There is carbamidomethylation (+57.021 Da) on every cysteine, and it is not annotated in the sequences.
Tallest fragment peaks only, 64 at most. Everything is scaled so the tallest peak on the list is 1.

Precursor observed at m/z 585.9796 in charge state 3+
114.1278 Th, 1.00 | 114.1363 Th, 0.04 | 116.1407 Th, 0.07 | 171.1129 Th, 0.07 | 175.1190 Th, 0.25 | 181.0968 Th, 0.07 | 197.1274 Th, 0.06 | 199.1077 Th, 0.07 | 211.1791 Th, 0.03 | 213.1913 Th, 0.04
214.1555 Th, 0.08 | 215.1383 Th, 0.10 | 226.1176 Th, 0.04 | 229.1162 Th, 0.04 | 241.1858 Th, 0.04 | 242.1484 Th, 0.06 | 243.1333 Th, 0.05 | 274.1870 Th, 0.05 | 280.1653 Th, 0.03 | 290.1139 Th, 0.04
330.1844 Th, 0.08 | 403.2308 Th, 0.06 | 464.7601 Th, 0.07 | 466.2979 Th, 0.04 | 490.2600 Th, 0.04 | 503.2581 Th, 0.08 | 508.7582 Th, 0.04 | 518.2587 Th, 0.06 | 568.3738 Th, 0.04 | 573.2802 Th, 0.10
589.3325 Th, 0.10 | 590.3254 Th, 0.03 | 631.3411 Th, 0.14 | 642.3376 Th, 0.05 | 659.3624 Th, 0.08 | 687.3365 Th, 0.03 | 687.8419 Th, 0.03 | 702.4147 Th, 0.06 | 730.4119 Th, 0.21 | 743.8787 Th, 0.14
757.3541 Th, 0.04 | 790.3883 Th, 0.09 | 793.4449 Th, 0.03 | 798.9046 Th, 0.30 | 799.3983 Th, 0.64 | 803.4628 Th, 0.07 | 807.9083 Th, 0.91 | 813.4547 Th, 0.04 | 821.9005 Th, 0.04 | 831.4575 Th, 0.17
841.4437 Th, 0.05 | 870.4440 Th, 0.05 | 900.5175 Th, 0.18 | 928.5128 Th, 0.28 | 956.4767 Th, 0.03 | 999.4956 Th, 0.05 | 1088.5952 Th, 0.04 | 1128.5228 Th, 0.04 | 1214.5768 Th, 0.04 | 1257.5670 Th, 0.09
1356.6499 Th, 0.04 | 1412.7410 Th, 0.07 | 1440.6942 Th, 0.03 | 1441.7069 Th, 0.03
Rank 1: [Dimethyl]-IQLVEEELDRAQER (confidence 90%)
Calculated monoisotopic mass: 1754.9163 Da
Bonds covered: 8 of 13
Measured neutral mass: 1754.917 Da
Order taken from the database: V4-E5, E7-D9, A11-E13
Explained peaks: 114.1278: a1, 175.1190: y1, 214.1555: QL-CO internal, 215.1383: EL-CO internal, 229.1162: VE internal, 242.1484: QL internal, 243.1333: EL internal, 330.1844: y5++, 503.2581: y4, 508.7582: y8++, 573.2802: y9++, 642.3376: y5-NH3, 659.3624: y5, 687.3365: y11++, 687.8419: y11++ iso1, 743.8787: y12++, 757.3541: y6-NH3, 798.9046: y13-H2O++, 799.3983: y13-NH3++, 807.9083: y13++, 870.4440: y7-NH3, 1128.5228: y9-NH3, 1257.5670: y10-NH3, 1356.6499: y11-NH3

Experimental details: Species: Mus musculus. Conditions of this sample: strain: C57BL/6; material: primary cortical neurons (embryonic, 7 days in vitro); medium: neurobasal medium with B27; extract: N-terminal peptide enrichment (TAILS); fraction: fraction 2. The proteins were cleaved with trypsin. The peptide ions were fragmented by HCD; the mass spectrometer was LTQ Orbitrap.